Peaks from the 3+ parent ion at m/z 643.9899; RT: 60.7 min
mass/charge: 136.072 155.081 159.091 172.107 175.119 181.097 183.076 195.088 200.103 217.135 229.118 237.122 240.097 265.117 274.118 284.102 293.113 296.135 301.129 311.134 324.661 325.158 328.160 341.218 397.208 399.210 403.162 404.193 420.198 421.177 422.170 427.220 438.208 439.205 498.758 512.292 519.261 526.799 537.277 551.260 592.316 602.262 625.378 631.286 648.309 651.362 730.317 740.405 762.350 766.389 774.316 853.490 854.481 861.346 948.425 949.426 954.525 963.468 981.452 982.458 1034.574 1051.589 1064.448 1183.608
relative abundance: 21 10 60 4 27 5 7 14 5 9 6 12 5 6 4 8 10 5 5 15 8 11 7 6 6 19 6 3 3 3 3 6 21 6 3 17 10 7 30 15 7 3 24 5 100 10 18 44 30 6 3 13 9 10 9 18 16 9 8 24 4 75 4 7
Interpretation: QAQQYEMPTIDLLSHR
ID confidence: confident, 99%
Chemical formula: C83H132N24O27S
Share of listed intensity explained: 35%
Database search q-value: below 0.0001
Order not fixed by the main ion series: Q1-A2, Q4-M7, P8-T9, S14-H15
Fragment assignments: 175.119 y_1+, 399.210 y_3+, 512.292 y_4+, 625.378 y_5+, 740.405 y_6+, 853.490 y_7+, 1051.589 y_9+, 200.103 b_2+, 328.160 b_3+, 183.076 b_2-NH3+, 311.134 b_3-NH3+, 438.208 b_4-H2O+, 602.262 b_5-NH3+, 730.317 b_6-H2O+, 172.107 a_2+, 427.220 int(PTID)
Probable co-eluting peptide: GHTAAVLDTDWNPFNDR, 3+, precursor 643.63. Ions: 195.088 b_2+, 296.135 b_3+, 537.277 b_6+, 551.260 y_4+, 648.309 y_5+, 762.350 y_6+

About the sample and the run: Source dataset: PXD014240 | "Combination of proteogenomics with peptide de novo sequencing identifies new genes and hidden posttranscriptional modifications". The sample was sourced from Sordaria macrospora. Sample conditions: strain: R19027 (wild type); genotype: wild type; genome: PRJNA391581; material: mycelium; time: 7 days; medium: BMM liquid medium; method: trypsin digestion, pH 8. Peptides were generated by digestion with trypsin.